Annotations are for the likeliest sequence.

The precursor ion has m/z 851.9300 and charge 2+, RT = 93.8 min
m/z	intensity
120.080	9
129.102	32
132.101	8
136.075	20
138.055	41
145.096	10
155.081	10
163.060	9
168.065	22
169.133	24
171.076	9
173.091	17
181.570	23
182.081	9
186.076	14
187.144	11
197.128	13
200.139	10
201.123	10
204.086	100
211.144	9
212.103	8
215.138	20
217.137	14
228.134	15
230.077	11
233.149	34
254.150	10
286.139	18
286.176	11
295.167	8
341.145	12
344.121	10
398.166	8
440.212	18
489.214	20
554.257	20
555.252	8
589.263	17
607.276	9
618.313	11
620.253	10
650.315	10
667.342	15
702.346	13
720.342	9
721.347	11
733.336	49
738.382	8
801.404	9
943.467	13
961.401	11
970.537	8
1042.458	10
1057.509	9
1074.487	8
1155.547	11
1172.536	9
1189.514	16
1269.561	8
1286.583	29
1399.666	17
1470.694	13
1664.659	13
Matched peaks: 132.10: y1 +L | 233.15: y2 +T | 618.31: b5 | 733.34: b6 +D | 943.47: b8 +PL | 1057.51: b9 +N | 1172.54: b10 +D | 1286.58: b11 +N | 1399.67: b12 +I | 1470.69: b13 +A | 215.14: y2-H2O | 286.18: y3-H2O | 721.35: y13-NH3++ | 1269.56: b11-NH3 | 217.14: a2 | 344.12: internal NDN | 440.21: internal DPLN | 489.21: internal KNMD | 554.26: internal PLNDN | 667.34: internal PLNDNI
Plausible peptides:
#1 LMKNMDPLNDNIATL	0.99
Modifications: none
Formula: C72H123N19O24S2
Mass error: +1.4 ppm
Bond coverage: 9 of 14
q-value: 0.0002
Organism: Homo sapiens

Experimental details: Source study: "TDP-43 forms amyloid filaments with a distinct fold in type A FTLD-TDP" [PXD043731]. Source organism: Homo sapiens. Proteolytic enzyme: chymotrypsin. Spectra from Orbitrap Eclipse, fragmentation method HCD.